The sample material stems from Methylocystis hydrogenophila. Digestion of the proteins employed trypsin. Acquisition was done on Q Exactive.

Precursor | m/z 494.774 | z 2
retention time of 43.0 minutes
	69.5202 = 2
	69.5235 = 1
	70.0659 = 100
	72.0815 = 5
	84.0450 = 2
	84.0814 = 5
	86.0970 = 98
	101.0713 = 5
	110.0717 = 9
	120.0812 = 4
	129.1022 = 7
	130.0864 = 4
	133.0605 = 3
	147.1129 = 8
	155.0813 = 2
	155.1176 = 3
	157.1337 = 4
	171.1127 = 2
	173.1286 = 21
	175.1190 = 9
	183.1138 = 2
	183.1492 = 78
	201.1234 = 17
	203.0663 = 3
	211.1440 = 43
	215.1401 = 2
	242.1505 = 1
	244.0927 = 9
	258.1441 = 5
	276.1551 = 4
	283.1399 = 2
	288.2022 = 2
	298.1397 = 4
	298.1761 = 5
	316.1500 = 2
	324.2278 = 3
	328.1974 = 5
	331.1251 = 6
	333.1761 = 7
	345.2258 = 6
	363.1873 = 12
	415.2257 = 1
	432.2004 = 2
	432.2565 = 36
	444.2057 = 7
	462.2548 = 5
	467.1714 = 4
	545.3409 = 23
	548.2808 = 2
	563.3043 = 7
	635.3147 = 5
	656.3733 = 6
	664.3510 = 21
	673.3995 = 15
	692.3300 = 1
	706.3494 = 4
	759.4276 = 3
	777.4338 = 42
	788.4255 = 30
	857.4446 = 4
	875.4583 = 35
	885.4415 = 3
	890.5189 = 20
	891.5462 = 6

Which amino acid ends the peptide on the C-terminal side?
Arginine, R.

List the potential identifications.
{"LSDQISGLR": 0.99}

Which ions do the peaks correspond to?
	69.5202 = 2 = ?
	69.5235 = 1 = ?
	70.0659 = 100 = ?
	72.0815 = 5 = ?
	84.0450 = 2 = immonium Q-NH3
	84.0814 = 5 = ?
	86.0970 = 98 = immonium L/I
	101.0713 = 5 = immonium Q
	110.0717 = 9 = ?
	120.0812 = 4 = ?
	129.1022 = 7 = ?
	130.0864 = 4 = ?
	133.0605 = 3 = ?
	147.1129 = 8 = ?
	155.0813 = 2 = ?
	155.1176 = 3 = ?
	157.1337 = 4 = ?
	171.1127 = 2 = int GL
	173.1286 = 21 = a(2)
	175.1190 = 9 = y(1)
	183.1138 = 2 = b(2)-H2O
	183.1492 = 78 = ?
	201.1234 = 17 = b(2)
	203.0663 = 3 = int SD
	211.1440 = 43 = ?
	215.1401 = 2 = ?
	242.1505 = 1 = int QI
	244.0927 = 9 = int DQ
	258.1441 = 5 = int ISG
	276.1551 = 4 = ?
	283.1399 = 2 = ?
	288.2022 = 2 = y(2)
	298.1397 = 4 = b(3)-H2O
	298.1761 = 5 = ?
	316.1500 = 2 = b(3)
	324.2278 = 3 = ?
	328.1974 = 5 = y(3)-NH3
	331.1251 = 6 = int SDQ
	333.1761 = 7 = ?
	345.2258 = 6 = y(3)
	363.1873 = 12 = ?
	415.2257 = 1 = y(4)-NH3
	432.2004 = 2 = ?
	432.2565 = 36 = y(4)
	444.2057 = 7 = b(4)
	462.2548 = 5 = ?
	467.1714 = 4 = ?
	545.3409 = 23 = y(5)
	548.2808 = 2 = ?
	563.3043 = 7 = ?
	635.3147 = 5 = ?
	656.3733 = 6 = y(6)-NH3
	664.3510 = 21 = ?
	673.3995 = 15 = y(6)
	692.3300 = 1 = ?
	706.3494 = 4 = ?
	759.4276 = 3 = ?
	777.4338 = 42 = ?
	788.4255 = 30 = y(7)
	857.4446 = 4 = y(8)-H2O
	875.4583 = 35 = y(8)
	885.4415 = 3 = ?
	890.5189 = 20 = ?
	891.5462 = 6 = ?

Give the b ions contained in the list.
b2, b3 and b4.